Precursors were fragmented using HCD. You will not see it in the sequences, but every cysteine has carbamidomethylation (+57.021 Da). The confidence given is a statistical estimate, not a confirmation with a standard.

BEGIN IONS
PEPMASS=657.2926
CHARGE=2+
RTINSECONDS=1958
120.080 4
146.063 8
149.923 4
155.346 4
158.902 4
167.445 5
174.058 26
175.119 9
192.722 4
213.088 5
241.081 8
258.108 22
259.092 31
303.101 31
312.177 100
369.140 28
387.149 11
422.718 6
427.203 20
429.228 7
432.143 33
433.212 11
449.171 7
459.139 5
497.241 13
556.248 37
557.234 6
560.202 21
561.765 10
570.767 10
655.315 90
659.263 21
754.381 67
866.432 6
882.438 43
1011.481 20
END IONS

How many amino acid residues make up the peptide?
Number of residues: 10.

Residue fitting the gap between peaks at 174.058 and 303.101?
The step is 129.043; glutamate (E) has residue mass 129.043 and matches it.

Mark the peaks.
175.119 is y1 +R, 312.177 is y2 +H, 427.203 is y3 +D, 556.248 is y4 +E, 655.315 is y5 +V, 754.381 is y6 +V, 882.438 is y7 +Q, 1011.481 is y8 +E, 570.767 is y9++ +E, 174.058 is b1 +(ac)-M, 303.101 is b2 +E, 432.143 is b3 +E, 560.202 is b4 +Q, 659.263 is b5 +V, 433.212 is y7-NH3++, 497.241 is y8-H2O++, 561.765 is y9-H2O++, 146.063 is a1, 241.081 is int(EE-H2O), 258.108 is int(EQ), 259.092 is int(EE), 369.140 is int(EEQ-H2O), 387.149 is int(EEQ)

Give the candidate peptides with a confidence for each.
(ac)-MEEQVVEDHR
Confidence: 99%

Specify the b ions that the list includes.
b1, b2, b3, b4 and b5.

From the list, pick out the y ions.
y1, y2, y3, y4, y5, y6, y7, y8 and y9.

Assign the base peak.
That's y2 at m/z 312.177, in other words the last 2 residues (HR), charge 1+.

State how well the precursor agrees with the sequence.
-0.9 ppm, based on a calculated m/z of 657.2932.